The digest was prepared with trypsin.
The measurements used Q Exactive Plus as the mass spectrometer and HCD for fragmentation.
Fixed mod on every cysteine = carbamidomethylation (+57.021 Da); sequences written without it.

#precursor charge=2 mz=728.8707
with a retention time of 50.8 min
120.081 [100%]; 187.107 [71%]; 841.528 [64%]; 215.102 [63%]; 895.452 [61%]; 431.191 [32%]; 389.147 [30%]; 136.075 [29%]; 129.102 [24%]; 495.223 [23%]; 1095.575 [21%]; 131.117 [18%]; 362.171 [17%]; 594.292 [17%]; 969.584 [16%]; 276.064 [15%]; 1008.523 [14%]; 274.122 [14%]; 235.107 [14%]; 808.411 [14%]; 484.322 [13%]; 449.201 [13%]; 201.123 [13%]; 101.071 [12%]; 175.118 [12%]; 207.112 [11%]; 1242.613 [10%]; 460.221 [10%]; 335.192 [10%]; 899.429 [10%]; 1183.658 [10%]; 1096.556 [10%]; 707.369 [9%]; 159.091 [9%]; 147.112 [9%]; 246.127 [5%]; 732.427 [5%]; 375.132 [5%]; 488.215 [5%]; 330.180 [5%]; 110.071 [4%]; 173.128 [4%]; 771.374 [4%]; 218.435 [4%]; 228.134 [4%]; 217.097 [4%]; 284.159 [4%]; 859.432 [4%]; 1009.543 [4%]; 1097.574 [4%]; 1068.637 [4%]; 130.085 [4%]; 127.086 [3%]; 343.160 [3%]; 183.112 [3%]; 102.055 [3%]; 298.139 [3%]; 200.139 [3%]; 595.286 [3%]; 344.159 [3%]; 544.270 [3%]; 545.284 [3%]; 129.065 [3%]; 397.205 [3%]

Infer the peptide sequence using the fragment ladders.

For the precursor at m/z 728.8707 in charge state 2+, the neutral mass is 1455.727 Da.

y series, C-terminal end first, starting from the mass of water plus a proton (19.018):
y1 147.112: +128.094 = K
y3 335.192: +188.080 = a gap consistent with G + M, or S + T
y4 495.223: +160.031 = C(+57.02)
y5 594.292: +99.069 = V
y6 707.369: +113.077 = L/I
y7 808.411: +101.042 = T
y8 895.452: +87.041 = S
y9 1008.523: +113.071 = L/I
y10 1095.575: +87.052 = S
Subtract the last y ion from the whole peptide (MH+): 361.16 = unidentified residues

With a proton (1.007) as the starting point, the b ladder from the N-terminus reads:
b2 215.102: +214.095 = a gap consistent with D + V
b3 362.171: +147.069 = F
b4 449.201: +87.030 = S

The steps fix [214.095]FSLSTLVC[188.080]K, where a mass stands for residues that they leave open. L stands for leucine or isoleucine, which have the same mass.

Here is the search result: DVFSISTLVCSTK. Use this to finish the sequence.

214.095: DV, 214.095 by calculation
188.080: ST, 188.080 by calculation
Calculated mass 1455.728 Da; observed 1455.727 Da.

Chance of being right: 0.99
Fragment ions:
ion	m/z
y1+	147.112
y3+	335.192
y4+	495.223
y5+	594.292
y6+	707.369
y7+	808.411
y8+	895.452
y9+	1008.523
y10+	1095.575
b2+	215.102
b3+	362.171
b4+	449.201
y1-H2O+	129.102
y1-NH3+	130.085
b3-H2O+	344.159
b4-H2O+	431.191
b5-H2O+	544.270
a2+	187.107
internal-SI-CO	173.128
internal-SI-H2O	183.112
internal-SI	201.123
internal-FS-CO	207.112
internal-FS-H2O	217.097
internal-FS	235.107
internal-LVCS	460.221
Imm-F	120.081